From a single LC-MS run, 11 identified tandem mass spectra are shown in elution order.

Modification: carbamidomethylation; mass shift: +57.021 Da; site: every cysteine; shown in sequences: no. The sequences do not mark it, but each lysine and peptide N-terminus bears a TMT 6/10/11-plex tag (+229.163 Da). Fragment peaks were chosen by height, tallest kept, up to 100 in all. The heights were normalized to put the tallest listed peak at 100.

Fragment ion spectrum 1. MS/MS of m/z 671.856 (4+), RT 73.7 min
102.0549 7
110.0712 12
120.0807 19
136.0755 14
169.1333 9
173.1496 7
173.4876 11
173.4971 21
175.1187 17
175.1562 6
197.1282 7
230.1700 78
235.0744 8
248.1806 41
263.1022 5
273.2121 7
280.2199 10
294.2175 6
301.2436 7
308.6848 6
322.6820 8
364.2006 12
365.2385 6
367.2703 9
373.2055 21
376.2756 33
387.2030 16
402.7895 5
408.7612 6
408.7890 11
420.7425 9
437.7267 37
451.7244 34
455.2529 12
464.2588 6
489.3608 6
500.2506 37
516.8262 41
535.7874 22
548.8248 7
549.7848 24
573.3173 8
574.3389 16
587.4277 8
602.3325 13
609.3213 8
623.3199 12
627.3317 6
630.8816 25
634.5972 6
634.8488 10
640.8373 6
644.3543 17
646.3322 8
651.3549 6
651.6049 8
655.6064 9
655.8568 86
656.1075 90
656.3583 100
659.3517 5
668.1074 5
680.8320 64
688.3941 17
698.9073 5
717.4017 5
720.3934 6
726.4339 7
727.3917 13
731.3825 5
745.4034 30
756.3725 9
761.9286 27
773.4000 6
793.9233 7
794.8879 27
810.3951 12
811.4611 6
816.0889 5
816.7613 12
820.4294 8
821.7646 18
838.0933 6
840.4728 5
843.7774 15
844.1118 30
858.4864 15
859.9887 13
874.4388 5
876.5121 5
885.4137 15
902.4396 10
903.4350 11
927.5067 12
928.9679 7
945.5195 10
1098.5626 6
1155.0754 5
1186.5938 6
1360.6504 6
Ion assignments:
  376.2756 y1 +K
  367.2703 y2²⁺ +K
  548.8248 y5²⁺ +SEM(ox)
  720.3934 y8²⁺ +DLD
  793.9233 y9²⁺ +F
  644.3543 b3 +ERE
  322.6820 b3²⁺
  773.4000 b4 +E
  387.2030 b4²⁺
  902.4396 b5 +E
  451.7244 b5²⁺
  500.2506 b6²⁺ +P
  1098.5626 b7 +V
  549.7848 b7²⁺
  623.3199 b8²⁺ +F
  1360.6504 b9 +D
  680.8320 b9²⁺
  794.8879 b11²⁺ +LD
  1155.0754 b15²⁺
  516.8262 y5-CH4SO²⁺
  688.3941 y8-CH4SO²⁺
  761.9286 y9-CH4SO²⁺
  627.3317 b3-NH3
  756.3725 b4-NH3
  885.4137 b5-NH3
  745.4034 a4
  655.8568 precursor-CH4SO⁴⁺
  102.0549 immonium E
  120.0807 immonium F
  230.1700 whole tag
  656.1075 precursor-CH4SO⁴⁺+i
  656.3583 precursor-CH4SO⁴⁺+2i
  903.4350 b5+i
Peptide call: EREEEPVFDLDSEM(ox)KK [98%]
Mods: oxidation on M14; Formula: C108[13C]12H193N24[15N]3O39S; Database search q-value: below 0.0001

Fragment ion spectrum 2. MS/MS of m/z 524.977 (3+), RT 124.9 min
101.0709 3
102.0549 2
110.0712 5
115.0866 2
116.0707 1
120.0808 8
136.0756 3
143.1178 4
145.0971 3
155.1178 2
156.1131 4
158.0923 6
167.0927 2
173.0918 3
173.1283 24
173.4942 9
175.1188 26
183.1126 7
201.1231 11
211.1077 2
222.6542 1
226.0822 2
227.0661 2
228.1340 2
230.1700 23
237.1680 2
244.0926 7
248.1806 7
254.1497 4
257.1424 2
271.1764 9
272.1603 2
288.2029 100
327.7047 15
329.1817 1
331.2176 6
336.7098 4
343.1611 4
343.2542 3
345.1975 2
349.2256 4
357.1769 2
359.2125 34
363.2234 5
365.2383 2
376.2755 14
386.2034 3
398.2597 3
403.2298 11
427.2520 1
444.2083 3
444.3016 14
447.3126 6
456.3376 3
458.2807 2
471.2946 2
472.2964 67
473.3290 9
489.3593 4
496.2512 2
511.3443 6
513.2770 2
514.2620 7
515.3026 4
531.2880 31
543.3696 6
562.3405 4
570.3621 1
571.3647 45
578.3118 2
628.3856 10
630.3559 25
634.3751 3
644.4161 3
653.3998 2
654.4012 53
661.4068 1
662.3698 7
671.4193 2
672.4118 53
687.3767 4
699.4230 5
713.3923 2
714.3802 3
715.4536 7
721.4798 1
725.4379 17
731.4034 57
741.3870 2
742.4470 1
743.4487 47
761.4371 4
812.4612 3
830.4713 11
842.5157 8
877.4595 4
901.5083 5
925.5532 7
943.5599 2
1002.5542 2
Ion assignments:
  175.1188 y1 +R
  288.2029 y2 +L
  403.2298 y3 +D
  531.2880 y4 +Q
  630.3559 y5 +V
  731.4034 y6 +T
  830.4713 y7 +V
  901.5083 y8 +A
  1002.5542 y9 +T
  359.2125 b1 +E
  472.2964 b2 +I
  571.3647 b3 +V
  672.4118 b4 +T
  743.4487 b5 +A
  842.5157 b6 +V
  943.5599 b7 +T
  158.0923 y1-NH3
  271.1764 y2-NH3
  386.2034 y3-NH3
  513.2770 y4-H2O
  514.2620 y4-NH3
  257.1424 y4-H2O²⁺
  713.3923 y6-H2O
  714.3802 y6-NH3
  812.4612 y7-H2O
  654.4012 b4-H2O
  725.4379 b5-H2O
  925.5532 b7-H2O
  331.2176 a1
  444.3016 a2
  543.3696 a3
  644.4161 a4
  715.4536 a5
  145.0971 int TA-CO
  173.0918 int TA
  173.1283 int VT-CO
  183.1126 int VT-H2O
  201.1231 int VT
  228.1340 int VQ
  244.0926 int QD
  254.1497 int VTA-H2O
  272.1603 int VTA
  329.1817 int TVQ
  343.1611 int VQD
  357.1769 int QDL
  444.2083 int TVQD
  101.0709 immonium Q
  102.0549 immonium E
  230.1700 whole tag
Peptide call: EIVTAVTVQDLR [99%]
Mods: only the fixed ones; Formula: C66[13C]4H122N17[15N]O22; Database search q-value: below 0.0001
Apparently also in the isolation window: DIGFVM(ox)VDAK (3+, m/z 523.63): y1 376.2755, y2 447.3126, b2 458.2807, b3 515.3026, y3 562.3405, y4 661.4068, b4 662.3698, b5 761.4371

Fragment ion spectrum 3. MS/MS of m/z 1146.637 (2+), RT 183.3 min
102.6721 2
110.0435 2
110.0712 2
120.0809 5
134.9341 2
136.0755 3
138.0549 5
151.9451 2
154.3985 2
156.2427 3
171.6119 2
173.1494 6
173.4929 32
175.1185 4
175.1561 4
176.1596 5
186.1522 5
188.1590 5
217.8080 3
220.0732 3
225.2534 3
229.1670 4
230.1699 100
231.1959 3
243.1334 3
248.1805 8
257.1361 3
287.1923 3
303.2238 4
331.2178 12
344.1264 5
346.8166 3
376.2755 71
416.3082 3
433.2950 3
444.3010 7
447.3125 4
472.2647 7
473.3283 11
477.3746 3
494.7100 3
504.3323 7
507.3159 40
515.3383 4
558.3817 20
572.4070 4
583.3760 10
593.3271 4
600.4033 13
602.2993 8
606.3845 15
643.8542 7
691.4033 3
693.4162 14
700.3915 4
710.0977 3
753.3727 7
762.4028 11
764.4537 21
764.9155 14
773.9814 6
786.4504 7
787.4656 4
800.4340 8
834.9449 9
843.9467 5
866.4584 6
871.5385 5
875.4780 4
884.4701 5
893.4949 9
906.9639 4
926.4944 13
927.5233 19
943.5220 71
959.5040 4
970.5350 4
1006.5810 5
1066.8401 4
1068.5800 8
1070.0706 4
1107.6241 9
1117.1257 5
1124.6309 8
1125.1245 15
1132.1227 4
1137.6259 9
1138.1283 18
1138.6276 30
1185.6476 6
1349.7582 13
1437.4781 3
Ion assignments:
  376.2755 y1 +K
  507.3159 y2 +M
  606.3845 y3 +V
  693.4162 y4 +S
  764.4537 y5 +A
  893.4949 y6 +E
  1006.5810 y7 +I
  1107.6241 y8 +T
  1349.7582 y10 +IE
  331.2178 b1 +T
  444.3010 b2 +I
  600.4033 b3 +R
  943.5220 b6 +PMD
  1185.6476 b8 +IE
  593.3271 b8²⁺
  643.8542 b9²⁺ +T
  700.3915 b10²⁺ +I
  764.9155 b11²⁺ +E
  800.4340 b12²⁺ +A
  843.9467 b13²⁺ +S
  875.4780 y6-H2O
  583.3760 b3-NH3
  926.4944 b6-NH3
  834.9449 b13-H2O²⁺
  303.2238 a1
  416.3082 a2
  572.4070 a3
  1137.6259 precursor-H2O²⁺
  1138.1283 precursor-NH3²⁺
  243.1334 int IE
  344.1264 int PMD
  230.1699 whole tag
  1138.6276 precursor-NH3²⁺+i
Peptide call: TIRPMDIETIEASVMK [99%]
Mods: only the fixed ones; Formula: C94[13C]8H176N22[15N]2O30S2; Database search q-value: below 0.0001

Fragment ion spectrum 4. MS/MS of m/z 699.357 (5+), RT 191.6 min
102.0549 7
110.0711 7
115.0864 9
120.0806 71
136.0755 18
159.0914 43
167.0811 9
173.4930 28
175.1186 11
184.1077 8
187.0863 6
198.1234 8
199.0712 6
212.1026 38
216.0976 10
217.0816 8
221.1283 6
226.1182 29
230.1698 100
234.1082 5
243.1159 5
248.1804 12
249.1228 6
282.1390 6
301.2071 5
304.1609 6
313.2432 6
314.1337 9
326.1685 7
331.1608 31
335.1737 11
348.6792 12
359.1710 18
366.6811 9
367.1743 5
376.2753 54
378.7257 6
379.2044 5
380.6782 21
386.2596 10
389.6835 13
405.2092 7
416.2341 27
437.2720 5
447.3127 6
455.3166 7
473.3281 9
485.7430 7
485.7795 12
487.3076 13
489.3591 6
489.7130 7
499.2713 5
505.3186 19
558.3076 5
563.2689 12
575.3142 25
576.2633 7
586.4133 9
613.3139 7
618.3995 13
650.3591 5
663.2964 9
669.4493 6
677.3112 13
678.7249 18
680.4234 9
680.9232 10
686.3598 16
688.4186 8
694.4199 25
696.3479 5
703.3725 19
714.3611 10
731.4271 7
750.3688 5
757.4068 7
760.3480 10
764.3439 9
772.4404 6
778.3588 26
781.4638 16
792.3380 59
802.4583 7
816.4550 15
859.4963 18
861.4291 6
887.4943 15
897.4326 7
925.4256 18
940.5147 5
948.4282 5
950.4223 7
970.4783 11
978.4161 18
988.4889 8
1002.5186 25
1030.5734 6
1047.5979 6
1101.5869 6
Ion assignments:
  234.1082 y2 +QS
  331.1608 y3 +P
  688.4186 y4 +K
  859.4963 y11²⁺
  301.2071 b1 +A
  416.2341 b2 +D
  563.2689 b3 +M(ox)
  677.3112 b4 +N
  778.3588 b5 +T
  925.4256 b6 +F
  216.0976 y2-H2O
  217.0816 y2-NH3
  314.1337 y3-NH3
  802.4583 y10-NH3²⁺
  499.2713 b3-CH4SO
  613.3139 b4-CH4SO
  714.3611 b5-CH4SO
  760.3480 b5-H2O
  861.4291 b6-CH4SO
  750.3688 a5
  897.4326 a6
  359.1710 int FPN
  731.4271 int PKFE
  102.0549 immonium E
  120.0806 immonium F
  230.1698 whole tag
Peptide call: ADM(ox)NTFPNFTFEDPKFEAVEKPQS [90%]
Mods: oxidation on M3; Formula: C150[13C]12H241N32[15N]3O48S; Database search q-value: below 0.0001

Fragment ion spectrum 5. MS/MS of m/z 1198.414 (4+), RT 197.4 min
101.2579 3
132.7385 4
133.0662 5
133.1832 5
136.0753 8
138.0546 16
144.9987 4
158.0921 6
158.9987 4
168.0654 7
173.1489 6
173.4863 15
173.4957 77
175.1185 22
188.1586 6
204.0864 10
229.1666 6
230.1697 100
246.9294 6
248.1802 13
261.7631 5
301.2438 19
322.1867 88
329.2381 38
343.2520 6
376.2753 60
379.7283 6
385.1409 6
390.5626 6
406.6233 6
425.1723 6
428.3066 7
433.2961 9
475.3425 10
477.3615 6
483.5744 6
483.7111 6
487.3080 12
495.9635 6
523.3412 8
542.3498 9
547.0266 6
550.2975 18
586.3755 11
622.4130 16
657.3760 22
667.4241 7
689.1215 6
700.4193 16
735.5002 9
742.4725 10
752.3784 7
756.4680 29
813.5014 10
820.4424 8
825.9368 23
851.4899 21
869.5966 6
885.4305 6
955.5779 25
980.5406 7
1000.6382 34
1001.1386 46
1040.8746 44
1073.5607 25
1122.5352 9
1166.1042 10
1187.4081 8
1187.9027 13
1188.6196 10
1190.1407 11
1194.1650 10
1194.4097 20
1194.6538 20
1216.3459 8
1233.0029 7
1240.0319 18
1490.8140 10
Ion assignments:
  175.1185 y1 +R
  322.1867 y2 +F
  550.2975 y4 +LD
  1073.5607 y9
  329.2381 b1 +V
  487.3080 b3 +SA
  586.3755 b4 +V
  700.4193 b5 +N
  813.5014 b6 +I
  756.4680 b11²⁺
  1216.3459 b25³⁺
  1240.0319 b26³⁺ +A
  158.0921 y1-NH3
  301.2438 a1
  1194.1650 precursor-NH3⁴⁺
  542.3498 int KPS
  230.1697 whole tag
  1194.4097 precursor-NH3⁴⁺+i
  1194.6538 precursor-NH3⁴⁺+2i
Peptide call: VSAVNIVGQGKPSFCTKPITCKDELAPPTLDLDFR [90%]
Mods: only the fixed ones; Formula: C203[13C]16H357N49[15N]4O61S2; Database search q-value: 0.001

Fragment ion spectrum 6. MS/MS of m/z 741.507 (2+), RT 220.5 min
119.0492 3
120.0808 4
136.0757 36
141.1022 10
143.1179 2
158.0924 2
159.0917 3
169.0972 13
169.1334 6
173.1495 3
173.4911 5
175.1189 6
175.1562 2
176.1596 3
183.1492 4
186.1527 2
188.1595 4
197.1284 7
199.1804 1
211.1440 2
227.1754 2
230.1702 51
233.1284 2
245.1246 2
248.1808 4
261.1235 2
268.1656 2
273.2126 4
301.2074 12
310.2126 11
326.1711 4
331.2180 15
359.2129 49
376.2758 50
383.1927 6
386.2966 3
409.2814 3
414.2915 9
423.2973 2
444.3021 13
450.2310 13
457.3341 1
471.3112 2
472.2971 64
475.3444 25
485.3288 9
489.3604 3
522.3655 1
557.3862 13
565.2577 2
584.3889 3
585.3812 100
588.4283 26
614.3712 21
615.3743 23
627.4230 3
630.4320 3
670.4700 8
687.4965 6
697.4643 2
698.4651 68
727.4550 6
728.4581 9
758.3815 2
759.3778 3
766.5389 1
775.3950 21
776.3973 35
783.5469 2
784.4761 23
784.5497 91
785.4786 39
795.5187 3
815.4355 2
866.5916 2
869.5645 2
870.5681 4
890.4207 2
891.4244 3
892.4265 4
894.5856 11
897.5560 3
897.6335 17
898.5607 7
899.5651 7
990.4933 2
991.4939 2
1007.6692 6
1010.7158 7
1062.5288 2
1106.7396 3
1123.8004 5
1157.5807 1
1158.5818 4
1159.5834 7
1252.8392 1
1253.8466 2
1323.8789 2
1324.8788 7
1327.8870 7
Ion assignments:
  376.2758 y1 +K
  475.3444 y2 +V
  588.4283 y3 +L
  687.4965 y4 +V
  784.5497 y5 +P
  897.6335 y6 +L
  1010.7158 y7 +L
  1123.8004 y8 +L
  359.2129 b1 +E
  472.2971 b2 +L
  585.3812 b3 +L
  698.4651 b4 +L
  795.5187 b5 +P
  894.5856 b6 +V
  1007.6692 b7 +L
  1106.7396 b8 +V
  457.3341 y2-H2O
  670.4700 y4-NH3
  331.2180 a1
  444.3021 a2
  557.3862 a3
  866.5916 a6
  169.1334 int PV-CO
  183.1492 int LP-CO
  197.1284 int PV
  199.1804 int LL-CO
  211.1440 int LP
  227.1754 int LL
  310.2126 int LPV
  409.2814 int PVLV
  423.2973 int LLPV
  230.1702 whole tag
Peptide call: ELLLPVLVK [99%]
Mods: only the fixed ones; Formula: C66[13C]8H130N12[15N]2O16; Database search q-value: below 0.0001

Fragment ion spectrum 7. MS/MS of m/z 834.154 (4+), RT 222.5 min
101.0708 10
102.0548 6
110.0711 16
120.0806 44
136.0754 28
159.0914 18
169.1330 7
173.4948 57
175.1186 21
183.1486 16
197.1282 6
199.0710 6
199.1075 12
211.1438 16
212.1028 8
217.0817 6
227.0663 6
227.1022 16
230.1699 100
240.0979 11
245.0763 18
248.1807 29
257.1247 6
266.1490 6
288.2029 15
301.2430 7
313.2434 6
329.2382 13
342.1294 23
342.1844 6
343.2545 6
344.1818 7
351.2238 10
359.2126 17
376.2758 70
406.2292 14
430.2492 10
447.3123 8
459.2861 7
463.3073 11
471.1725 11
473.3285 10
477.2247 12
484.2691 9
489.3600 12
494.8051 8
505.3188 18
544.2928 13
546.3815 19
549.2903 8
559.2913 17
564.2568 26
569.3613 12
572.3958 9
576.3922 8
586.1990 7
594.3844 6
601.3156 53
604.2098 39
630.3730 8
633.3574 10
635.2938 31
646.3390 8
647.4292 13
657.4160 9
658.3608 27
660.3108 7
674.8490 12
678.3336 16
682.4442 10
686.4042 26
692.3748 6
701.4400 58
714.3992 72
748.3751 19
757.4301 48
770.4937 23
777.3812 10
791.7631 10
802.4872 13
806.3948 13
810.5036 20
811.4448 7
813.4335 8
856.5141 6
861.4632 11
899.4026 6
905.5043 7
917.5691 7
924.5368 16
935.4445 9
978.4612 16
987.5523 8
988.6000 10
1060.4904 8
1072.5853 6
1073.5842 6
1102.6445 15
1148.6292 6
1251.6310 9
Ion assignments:
  604.2098 y5
  359.2126 b1 +E
  430.2492 b2 +A
  544.2928 b3 +N
  601.3156 b4 +G
  714.3992 b5 +L
  811.4448 b6 +P
  924.5368 b7 +L
  245.0763 y2-H2O
  586.1990 y5-H2O
  686.4042 a5
  101.0708 immonium Q
  102.0548 immonium E
  120.0806 immonium F
  230.1699 whole tag
Peptide call: EANGLPLMESNCFDPNKIQLPEDED [90%]
Mods: only the fixed ones; Formula: C137[13C]8H227N33[15N]2O50S2; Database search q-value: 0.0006

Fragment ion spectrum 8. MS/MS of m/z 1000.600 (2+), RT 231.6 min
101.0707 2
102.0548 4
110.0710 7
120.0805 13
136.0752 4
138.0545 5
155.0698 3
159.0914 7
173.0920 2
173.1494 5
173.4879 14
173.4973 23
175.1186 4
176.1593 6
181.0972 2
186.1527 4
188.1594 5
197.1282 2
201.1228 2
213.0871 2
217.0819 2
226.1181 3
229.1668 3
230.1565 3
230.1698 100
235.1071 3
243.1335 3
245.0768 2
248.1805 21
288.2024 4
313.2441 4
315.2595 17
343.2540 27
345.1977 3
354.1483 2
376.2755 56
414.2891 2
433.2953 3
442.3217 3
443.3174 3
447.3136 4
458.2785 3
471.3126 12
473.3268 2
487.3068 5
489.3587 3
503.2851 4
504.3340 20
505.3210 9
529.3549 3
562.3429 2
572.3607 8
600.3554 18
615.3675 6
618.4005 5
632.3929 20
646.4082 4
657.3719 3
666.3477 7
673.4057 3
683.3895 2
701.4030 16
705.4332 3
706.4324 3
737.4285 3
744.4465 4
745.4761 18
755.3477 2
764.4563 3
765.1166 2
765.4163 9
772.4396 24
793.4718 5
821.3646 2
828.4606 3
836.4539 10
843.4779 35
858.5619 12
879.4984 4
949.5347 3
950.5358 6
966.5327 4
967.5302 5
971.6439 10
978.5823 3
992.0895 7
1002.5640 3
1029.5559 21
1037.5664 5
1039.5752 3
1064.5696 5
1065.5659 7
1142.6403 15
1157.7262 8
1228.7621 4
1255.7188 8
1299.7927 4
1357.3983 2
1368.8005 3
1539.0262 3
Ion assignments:
  376.2755 y1 +K
  504.3340 y2 +Q
  632.3929 y3 +Q
  745.4761 y4 +L
  858.5619 y5 +L
  971.6439 y6 +L
  1157.7262 y7 +W
  1228.7621 y8 +A
  1299.7927 y9 +A
  343.2540 b1 +L
  471.3126 b2 +Q
  600.3554 b3 +E
  701.4030 b4 +T
  772.4396 b5 +A
  843.4779 b6 +A
  1029.5559 b7 +W
  1142.6403 b8 +L
  1255.7188 b9 +L
  1368.8005 b10 +L
  487.3068 y2-NH3
  615.3675 y3-NH3
  683.3895 b4-H2O
  315.2595 a1
  443.3174 a2
  572.3607 a3
  673.4057 a4
  744.4465 a5
  992.0895 precursor-NH3²⁺
  173.0920 int TA
  101.0707 immonium Q
  102.0548 immonium E
  159.0914 immonium W
  230.1698 whole tag
Peptide call: LQETAAWLLLQQK [99%]
Mods: only the fixed ones; Formula: C87[13C]8H156N20[15N]2O24; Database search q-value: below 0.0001

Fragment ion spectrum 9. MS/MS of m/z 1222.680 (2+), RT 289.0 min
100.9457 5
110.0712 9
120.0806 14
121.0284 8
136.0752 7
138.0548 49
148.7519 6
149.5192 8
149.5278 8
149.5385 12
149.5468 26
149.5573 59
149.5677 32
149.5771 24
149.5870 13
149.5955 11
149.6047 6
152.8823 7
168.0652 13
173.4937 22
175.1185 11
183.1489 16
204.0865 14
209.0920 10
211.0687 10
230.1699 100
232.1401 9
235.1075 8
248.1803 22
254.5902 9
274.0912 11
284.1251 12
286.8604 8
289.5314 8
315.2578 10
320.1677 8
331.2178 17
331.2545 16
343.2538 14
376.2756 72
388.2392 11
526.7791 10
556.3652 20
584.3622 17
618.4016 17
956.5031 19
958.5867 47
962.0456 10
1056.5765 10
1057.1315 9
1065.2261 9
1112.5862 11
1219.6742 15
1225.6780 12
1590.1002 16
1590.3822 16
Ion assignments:
  376.2756 y1 +K
  618.4016 y3 +LE
  1219.6742 y8
  331.2178 b1 +T
  388.2392 b2 +G
  584.3622 b4 +PV
  956.5031 b7 +WAD
  1112.5862 b9 +VG
  1225.6780 b10 +I
  556.3652 a4
  120.0806 immonium F
  230.1699 whole tag
Peptide call: TGPVWADVGIPFEEVLEK [90%]
Mods: only the fixed ones; Formula: C109[13C]8H180N22[15N]2O32; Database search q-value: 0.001

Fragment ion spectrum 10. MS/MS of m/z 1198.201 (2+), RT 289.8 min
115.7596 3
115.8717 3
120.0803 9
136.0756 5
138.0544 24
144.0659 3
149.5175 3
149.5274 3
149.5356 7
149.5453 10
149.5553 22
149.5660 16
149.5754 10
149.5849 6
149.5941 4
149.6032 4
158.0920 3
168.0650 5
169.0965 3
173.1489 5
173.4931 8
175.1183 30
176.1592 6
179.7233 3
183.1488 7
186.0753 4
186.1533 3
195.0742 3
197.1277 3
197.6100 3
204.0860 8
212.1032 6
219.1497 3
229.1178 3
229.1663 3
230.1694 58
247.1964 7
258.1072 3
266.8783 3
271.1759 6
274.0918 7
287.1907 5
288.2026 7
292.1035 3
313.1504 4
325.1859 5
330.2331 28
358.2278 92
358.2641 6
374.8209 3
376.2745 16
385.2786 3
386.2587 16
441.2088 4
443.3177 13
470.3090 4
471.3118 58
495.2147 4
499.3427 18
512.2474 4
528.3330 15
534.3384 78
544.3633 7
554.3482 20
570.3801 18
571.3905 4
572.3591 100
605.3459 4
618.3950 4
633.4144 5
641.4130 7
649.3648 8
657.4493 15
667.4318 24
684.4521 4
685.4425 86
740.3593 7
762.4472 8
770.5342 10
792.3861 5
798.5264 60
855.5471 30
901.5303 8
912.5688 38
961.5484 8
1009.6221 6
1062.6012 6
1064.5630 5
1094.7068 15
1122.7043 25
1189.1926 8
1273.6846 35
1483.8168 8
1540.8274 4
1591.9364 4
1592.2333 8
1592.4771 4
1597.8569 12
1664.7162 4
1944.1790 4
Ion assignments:
  175.1183 y1 +R
  288.2026 y2 +L
  534.3384 y4 +FV
  649.3648 y5 +D
  762.4472 y6 +L
  961.5484 y9 +GAA
  1273.6846 y12 +PNT
  1483.8168 y14 +PI
  1597.8569 y16 +GG
  358.2278 b1 +Q
  471.3118 b2 +L
  572.3591 b3 +T
  685.4425 b4 +L
  798.5264 b5 +L
  855.5471 b6 +G
  912.5688 b7 +G
  1009.6221 b8 +P
  1122.7043 b9 +I
  158.0920 y1-NH3
  271.1759 y2-NH3
  554.3482 b3-H2O
  667.4318 b4-H2O
  330.2331 a1
  443.3177 a2
  544.3633 a3
  657.4493 a4
  770.5342 a5
  1094.7068 a9
  1189.1926 precursor-H2O²⁺
  212.1032 int PN
  229.1178 int LD
  313.1504 int PNT
  325.1859 int IPN
  441.2088 int PNTGA
  512.2474 int PNTGAA
  120.0803 immonium F
  230.1694 whole tag
Peptide call: QLTLLGGPIPNTGAALDFVLR [99%]
Mods: only the fixed ones; Formula: C107[13C]4H184N27[15N]O30; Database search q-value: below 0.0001

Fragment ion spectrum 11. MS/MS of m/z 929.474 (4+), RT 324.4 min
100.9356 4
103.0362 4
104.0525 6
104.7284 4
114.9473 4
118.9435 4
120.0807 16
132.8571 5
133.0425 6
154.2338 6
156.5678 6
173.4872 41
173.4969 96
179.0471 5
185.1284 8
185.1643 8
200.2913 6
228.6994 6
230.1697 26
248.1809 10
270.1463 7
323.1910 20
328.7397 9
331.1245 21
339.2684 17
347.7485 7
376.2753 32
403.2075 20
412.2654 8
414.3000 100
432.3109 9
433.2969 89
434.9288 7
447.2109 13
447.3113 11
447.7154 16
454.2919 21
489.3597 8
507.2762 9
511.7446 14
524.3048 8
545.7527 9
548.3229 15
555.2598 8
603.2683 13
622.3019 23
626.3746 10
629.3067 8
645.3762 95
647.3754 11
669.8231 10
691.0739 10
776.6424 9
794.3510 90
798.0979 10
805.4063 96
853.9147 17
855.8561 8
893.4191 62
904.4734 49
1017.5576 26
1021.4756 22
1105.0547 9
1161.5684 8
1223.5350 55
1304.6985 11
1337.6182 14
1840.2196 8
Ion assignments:
  376.2753 y1 +K
  433.2969 y2 +G
  548.3229 y3 +D
  645.3762 y4 +P
  323.1910 y4²⁺
  805.4063 y5 +C
  403.2075 y5²⁺
  904.4734 y6 +V
  1017.5576 y7 +L
  1304.6985 y10 +TSV
  507.2762 b2 +NY
  622.3019 b3 +D
  794.3510 b5 +GD
  893.4191 b6 +V
  1021.4756 b7 +Q
  1223.5350 b9 +SD
  185.1284 int LA
  331.1245 int QSD
  104.0525 immonium M
  120.0807 immonium F
  133.0425 immonium C(cam)
  230.1697 whole tag
Peptide call: NYDGDVQSDILAQGFGSLGLMTSVLVCPDGK [90%]
Mods: only the fixed ones; Formula: C156[13C]8H262N38[15N]2O53S2; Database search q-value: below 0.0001

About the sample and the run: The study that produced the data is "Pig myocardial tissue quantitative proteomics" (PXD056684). The specimen is from Sus scrofa domesticus. The digestion used trypsin. Note that the data were acquired on Orbitrap Fusion with HCD fragmentation.